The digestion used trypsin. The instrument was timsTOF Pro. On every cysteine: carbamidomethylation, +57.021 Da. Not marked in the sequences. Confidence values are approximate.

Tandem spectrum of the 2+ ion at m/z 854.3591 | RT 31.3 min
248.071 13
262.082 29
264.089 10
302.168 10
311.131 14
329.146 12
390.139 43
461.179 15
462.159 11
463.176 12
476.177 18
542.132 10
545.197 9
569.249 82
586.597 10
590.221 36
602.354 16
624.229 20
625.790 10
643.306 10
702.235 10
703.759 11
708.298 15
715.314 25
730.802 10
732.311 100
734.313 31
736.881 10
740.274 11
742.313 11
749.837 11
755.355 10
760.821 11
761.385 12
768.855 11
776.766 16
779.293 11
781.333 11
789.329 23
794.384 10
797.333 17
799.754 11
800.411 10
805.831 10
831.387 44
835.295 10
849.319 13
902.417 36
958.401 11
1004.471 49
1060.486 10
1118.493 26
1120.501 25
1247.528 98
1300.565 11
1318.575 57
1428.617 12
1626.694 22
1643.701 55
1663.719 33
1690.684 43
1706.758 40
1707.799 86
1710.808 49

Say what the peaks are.
mz,ion
262.082,b2
311.131,QAE-H2O internal
329.146,QAE internal
390.139,b3
461.179,b4
476.177,M[Oxidation]QAE internal
569.249,y4
590.221,b5
715.314,y12-NH3++
732.311,y5
797.333,y13++
831.387,y6
902.417,y7
958.401,b9-H2O
1118.493,y9
1247.528,y10
1300.565,y11-H2O
1318.575,y11
1428.617,y12-H2O

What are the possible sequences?
#1 NM[Oxidation]QAEDTAVYYCAR	confident, 99%

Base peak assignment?
That's y5 at m/z 732.311, in other words the last 5 residues (YYCAR), charge 1+.

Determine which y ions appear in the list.
y4, y5, y6, y7, y9, y10, y11 and y13.

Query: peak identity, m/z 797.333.
The ion y13++ accounts for m/z 797.333: the last 13 residues (MQAEDTAVYYCAR), charge 2+.

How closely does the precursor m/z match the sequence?
Referenced to the computed m/z of 854.3587, the error is +0.5 ppm.